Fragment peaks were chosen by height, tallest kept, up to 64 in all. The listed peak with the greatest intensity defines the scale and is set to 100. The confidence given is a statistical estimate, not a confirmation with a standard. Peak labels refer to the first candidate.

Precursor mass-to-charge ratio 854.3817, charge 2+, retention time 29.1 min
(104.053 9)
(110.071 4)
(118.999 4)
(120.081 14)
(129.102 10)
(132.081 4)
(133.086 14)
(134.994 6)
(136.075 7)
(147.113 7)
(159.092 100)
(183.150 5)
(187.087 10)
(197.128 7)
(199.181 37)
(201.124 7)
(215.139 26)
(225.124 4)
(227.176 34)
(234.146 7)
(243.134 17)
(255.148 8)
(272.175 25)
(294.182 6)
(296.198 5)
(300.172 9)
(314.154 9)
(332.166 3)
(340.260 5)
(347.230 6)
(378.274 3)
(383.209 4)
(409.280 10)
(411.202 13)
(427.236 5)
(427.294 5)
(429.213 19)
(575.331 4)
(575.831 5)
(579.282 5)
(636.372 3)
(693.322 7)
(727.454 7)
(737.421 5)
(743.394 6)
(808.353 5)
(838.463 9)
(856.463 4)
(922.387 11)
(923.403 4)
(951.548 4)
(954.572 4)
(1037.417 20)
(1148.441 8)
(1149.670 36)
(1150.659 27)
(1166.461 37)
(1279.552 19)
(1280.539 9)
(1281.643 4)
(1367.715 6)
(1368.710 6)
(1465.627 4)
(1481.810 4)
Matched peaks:
mz,ion
147.113,y1 +K
234.146,y2 +S
347.230,y3 +L
579.282,y5 +CE
693.322,y6 +N
808.353,y7 +D
922.387,y8 +N
1037.417,y9 +D
1166.461,y10 +E
1279.552,y11 +I
1465.627,y12 +W
243.134,b2 +EL
429.213,b3 +W
129.102,y1-H2O
1148.441,y10-H2O
225.124,b2-H2O
411.202,b3-H2O
215.139,a2
201.124,int LS
272.175,int LW-CO
300.172,int LW
159.092,imm(W)
Peptide matches:
1) ELWIEDNDNCELSK: 99%
Chemical formula: C72H110N18O28S | Error: +1.8 ppm | Share of listed intensity explained: 50% | Cleavages seen: 11 of 13 | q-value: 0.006 | Source protein: Protein DIA2 (DIA2, Q08496) | Protein positions: 485-498 | Taxon: Saccharomyces cerevisiae | Neutral mass: 1706.749 Da | Residues whose order the peaks leave open: E1-L2, C10-E11

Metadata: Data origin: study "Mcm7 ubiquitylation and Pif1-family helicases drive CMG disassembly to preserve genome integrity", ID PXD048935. Species: Saccharomyces cerevisiae. The study asks which proteins partner with the F-box protein Dia2 of the SCF-Dia2 ubiquitin ligase in budding yeast, and which partners depend on the Dia2 TPR domain. Protein A-tagged Dia2 or Dia2∆TPR was immunoprecipitated from S-phase cell extracts. Controls were TAP tag alone and TAP-tagged Sld5 of the CMG helicase. The peptides result from digestion with trypsin. Tandem mass spectra were obtained on Orbitrap Exploris 480.